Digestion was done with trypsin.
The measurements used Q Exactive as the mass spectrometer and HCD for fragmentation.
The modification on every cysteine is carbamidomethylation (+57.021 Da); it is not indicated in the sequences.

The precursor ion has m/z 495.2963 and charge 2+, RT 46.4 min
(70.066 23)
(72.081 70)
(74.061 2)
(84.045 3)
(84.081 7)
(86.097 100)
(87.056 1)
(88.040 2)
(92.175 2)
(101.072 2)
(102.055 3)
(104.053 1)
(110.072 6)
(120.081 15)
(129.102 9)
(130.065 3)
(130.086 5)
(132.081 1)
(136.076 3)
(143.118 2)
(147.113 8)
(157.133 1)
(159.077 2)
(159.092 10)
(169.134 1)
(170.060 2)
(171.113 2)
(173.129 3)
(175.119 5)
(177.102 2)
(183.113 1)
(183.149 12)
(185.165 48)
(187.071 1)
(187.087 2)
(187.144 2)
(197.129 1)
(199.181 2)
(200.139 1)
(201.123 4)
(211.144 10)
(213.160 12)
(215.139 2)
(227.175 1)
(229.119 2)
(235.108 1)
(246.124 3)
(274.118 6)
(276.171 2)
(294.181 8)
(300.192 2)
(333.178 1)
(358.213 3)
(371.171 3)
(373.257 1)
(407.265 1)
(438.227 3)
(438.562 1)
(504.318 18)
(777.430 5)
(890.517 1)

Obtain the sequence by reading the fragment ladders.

The neutral mass is 988.578 Da for the 2+ precursor at m/z 495.2963.

y series (read from the C-terminus; start 19.018, water plus a proton):
y1 147.113: +128.095 = K
y2 294.181: +147.068 = F
y3 407.265: +113.084 = L/I
y4 504.318: +97.053 = P
y6 777.430: +273.112 = a gap, perhaps C(+57.02) + L/I, or S + W
y7 890.517: +113.087 = L/I
Subtracting the last y ion from MH+: 99.07 = V

Start at 1.007 (a proton) and follow the b series from the N-terminus:
b2 213.160: +212.153 = a gap, perhaps L/I + V
b3 300.192: +87.032 = S

From b 300.192, y 504.318 and the neutral mass: 186.08 = W

The match is the peptide VLSWPLFK. Its calculated mass is 988.575 Da. The masses do not tell L from I, so that choice is not read from the ladders.

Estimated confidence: almost certain
Ion assignments:
86.097: imm. L/I
72.081: imm. V
185.165: a_2
70.066: imm. P
504.318: y_4
120.081: imm. F
183.149: int PL-CO
213.160: b_2
211.144: int PL
159.092: imm. W
129.102: y_1-H2O
294.181: y_2
147.113: y_1
84.081: imm. K-NH3
274.118: int SW
130.086: y_1-NH3
777.430: y_6
201.123: int LS
358.213: int PLF
371.171: int SWP
173.129: int LS-CO
246.124: int SW-CO
300.192: b_3
276.171: y_2-H2O
183.113: int LS-H2O
407.265: y_3
890.517: y_7